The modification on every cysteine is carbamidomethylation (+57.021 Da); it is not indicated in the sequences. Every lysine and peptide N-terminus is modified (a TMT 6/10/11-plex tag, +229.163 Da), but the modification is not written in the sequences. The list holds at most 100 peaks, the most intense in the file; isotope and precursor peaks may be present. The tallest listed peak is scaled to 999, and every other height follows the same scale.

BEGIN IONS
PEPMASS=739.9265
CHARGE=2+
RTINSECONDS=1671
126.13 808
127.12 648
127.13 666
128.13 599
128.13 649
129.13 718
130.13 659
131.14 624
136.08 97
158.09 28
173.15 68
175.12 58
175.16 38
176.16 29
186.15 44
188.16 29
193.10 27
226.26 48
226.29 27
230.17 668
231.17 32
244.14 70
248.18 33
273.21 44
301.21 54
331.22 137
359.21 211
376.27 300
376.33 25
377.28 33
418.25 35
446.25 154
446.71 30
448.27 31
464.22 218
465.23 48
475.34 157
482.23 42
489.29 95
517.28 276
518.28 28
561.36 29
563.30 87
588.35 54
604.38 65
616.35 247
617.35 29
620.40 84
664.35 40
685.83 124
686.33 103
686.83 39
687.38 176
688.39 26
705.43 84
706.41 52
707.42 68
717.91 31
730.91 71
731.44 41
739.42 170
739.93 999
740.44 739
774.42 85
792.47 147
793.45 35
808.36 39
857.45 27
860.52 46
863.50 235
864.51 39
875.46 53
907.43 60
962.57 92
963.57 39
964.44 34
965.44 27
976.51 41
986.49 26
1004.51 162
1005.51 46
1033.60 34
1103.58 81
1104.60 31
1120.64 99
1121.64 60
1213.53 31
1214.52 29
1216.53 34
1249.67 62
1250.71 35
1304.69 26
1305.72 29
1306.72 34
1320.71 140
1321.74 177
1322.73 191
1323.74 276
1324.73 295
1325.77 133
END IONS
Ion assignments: {"376.27": "y1", "475.34": "y2", "604.38": "y3", "705.43": "y4", "792.47": "y5", "863.50": "y6", "962.57": "y7", "1033.60": "y8", "1120.64": "y9", "359.21": "b1", "446.25": "b2", "517.28": "b3", "616.35": "b4", "687.38": "b5", "774.42": "b6", "875.46": "b7", "1004.51": "b8", "1103.58": "b9", "857.45": "b7-H2O", "986.49": "b8-H2O", "331.22": "a1", "418.25": "a2", "489.29": "a3", "588.35": "a4", "976.51": "a8", "730.91": "parent-H2O²⁺", "739.93": "parent²⁺", "230.17": "intact tag", "126.13": "tag reporter", "127.12": "tag reporter", "127.13": "tag reporter", "128.13": "tag reporter", "128.13": "tag reporter", "129.13": "tag reporter", "130.13": "tag reporter", "131.14": "tag reporter", "231.17": "intact tag M+1", "377.28": "y1 M+1", "518.28": "b3 M+1", "617.35": "b4 M+1", "688.39": "b5 M+1", "864.51": "y6 M+1", "963.57": "y7 M+1", "1005.51": "b8 M+1", "1121.64": "y9 M+1"}
Peptide call: ESAVASTEVK [near certain]
Modifications: only the fixed ones; Chemical formula: C58[13C]8H113N13[15N]2O22; Calculated monoisotopic mass: 1477.8394 Da; Precursor mass error: -0.6 ppm; Organism: Homo sapiens; Neutral mass: 1477.838 Da; Order taken from the database: none

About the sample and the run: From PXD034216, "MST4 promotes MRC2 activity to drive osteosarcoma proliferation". Taxon: Homo sapiens. Sample details: strain: SaOS-2; material: osteosarcoma cells; tmt mix: MST4 overexpression and empty vector control, three replicates each. The protease used was trypsin. Fragmentation was carried out by HCD, with Orbitrap Fusion as the instrument.